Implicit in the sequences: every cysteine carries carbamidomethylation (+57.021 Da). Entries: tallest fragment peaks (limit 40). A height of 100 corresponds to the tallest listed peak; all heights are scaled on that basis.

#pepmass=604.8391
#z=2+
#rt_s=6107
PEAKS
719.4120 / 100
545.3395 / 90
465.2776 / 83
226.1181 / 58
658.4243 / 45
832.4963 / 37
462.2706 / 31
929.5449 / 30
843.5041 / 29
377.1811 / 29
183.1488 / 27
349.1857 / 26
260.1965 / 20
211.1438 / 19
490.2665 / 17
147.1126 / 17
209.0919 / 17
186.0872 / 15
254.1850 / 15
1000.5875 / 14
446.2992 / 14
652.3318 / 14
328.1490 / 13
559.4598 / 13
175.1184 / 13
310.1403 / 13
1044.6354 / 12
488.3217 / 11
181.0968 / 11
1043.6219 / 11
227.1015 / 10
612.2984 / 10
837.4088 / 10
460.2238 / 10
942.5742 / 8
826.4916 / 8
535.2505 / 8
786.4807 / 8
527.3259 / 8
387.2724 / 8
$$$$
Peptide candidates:
1. [-17.0265]-QPAPLLCSVLK (very high, 99%)
Mods: cyclisation to pyroglutamate on the N-terminus
Theoretical neutral mass: 1207.6635 Da
Error: +0.1 ppm
Protein's organism: Homo sapiens
Ions assigned:
147.1126 → y1
181.0968 → a2
183.1488 → internal-PL-CO
209.0919 → b2
211.1438 → internal-PL
260.1965 → y2
349.1857 → a4
377.1811 → b4
446.2992 → y4
460.2238 → internal-LCSV
462.2706 → a5
465.2776 → y8(2+)
490.2665 → b5
719.4120 → y6
832.4963 → y7
929.5449 → y8
1000.5875 → y9

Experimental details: The sample analysed here came from Homo sapiens. Experimental condition: strain: NB4; material: cells; medium: RPMI-1640; method: label-free nanoLC-MS/MS, Q Exactive, Top10 HCD. Ions fragmented via HCD.